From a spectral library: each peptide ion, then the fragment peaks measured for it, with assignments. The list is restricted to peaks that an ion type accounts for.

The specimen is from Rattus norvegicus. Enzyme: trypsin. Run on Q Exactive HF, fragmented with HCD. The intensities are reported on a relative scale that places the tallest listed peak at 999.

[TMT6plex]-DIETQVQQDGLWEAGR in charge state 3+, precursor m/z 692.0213
101.072 ... 371 <imm. Q>,
230.170 ... 769 <tag ion>,
303.178 ... 276 <y3>,
432.220 ... 210 <y4>,
587.325 ... 670 <b3>,
618.298 ... 501 <y5>,
670.358 ... 191 <b4-H2O>,
688.366 ... 289 <b4>,
788.407 ... 718 <y7>,
798.427 ... 197 <b5-H2O>,
816.430 ... 999 <b5>,
903.436 ... 390 <y8>,
915.501 ... 361 <b6>,
1031.494 ... 326 <y9>,
1159.548 ... 254 <y10>
Match probability: 99%

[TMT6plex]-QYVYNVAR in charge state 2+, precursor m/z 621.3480
101.072 ... 187 <imm. Q>,
136.076 ... 223 <imm. Y>,
158.093 ... 144 <y1-NH3>,
175.119 ... 829 <y1>,
230.171 ... 999 <tag ion>,
330.234 ... 147 <a1>,
358.229 ... 296 <b1>,
521.294 ... 215 <b2>,
612.831 ... 186 <prec-NH3++>,
783.426 ... 179 <b4>,
884.465 ... 316 <y7>,
897.469 ... 377 <b5>,
996.535 ... 143 <b6>,
1067.578 ... 119 <b7>
Match probability: 99%

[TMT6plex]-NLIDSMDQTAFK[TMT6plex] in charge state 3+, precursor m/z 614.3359
104.053 ... 183 <imm. M>,
120.081 ... 334 <imm. F>,
230.170 ... 369 <tag ion>,
376.276 ... 999 <y1>,
457.297 ... 158 <b2>,
523.345 ... 580 <y2>,
570.382 ... 242 <b3>,
594.385 ... 319 <y3>,
685.409 ... 292 <b4>,
695.431 ... 149 <y4>,
772.441 ... 268 <b5>,
903.478 ... 128 <b6>,
1018.508 ... 136 <b7>
Match probability: 99%

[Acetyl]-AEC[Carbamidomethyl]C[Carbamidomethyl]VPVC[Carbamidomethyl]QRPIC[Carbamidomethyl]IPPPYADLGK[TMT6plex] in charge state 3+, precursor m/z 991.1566
102.055 ... 52 <imm. E>,
114.055 ... 95 <b1>,
133.043 ... 134 <imm. C(cam)>,
195.113 ... 66 <internal-PP>,
230.170 ... 87 <tag ion>,
243.098 ... 284 <b2>,
290.080 ... 54 <internal-EC[Carbamidomethyl]>,
321.069 ... 54 <internal-C[Carbamidomethyl]C[Carbamidomethyl]>,
376.276 ... 97 <y1>,
403.128 ... 189 <b3>,
433.298 ... 220 <y2>,
496.784 ... 123 <y7++>,
545.311 ... 670 <y8++>,
546.382 ... 284 <y3>,
563.159 ... 63 <b4>,
593.837 ... 999 <y9++>,
661.410 ... 142 <y4>,
732.448 ... 119 <y5>,
895.512 ... 52 <y6>,
1057.560 ... 103 <y16++>,
1089.616 ... 286 <y8>,
1155.626 ... 998 <y18++>,
1186.669 ... 599 <y9>,
1205.158 ... 73 <y19++>,
1757.801 ... 175 <a14>,
1785.799 ... 111 <b14>
Match probability: 99%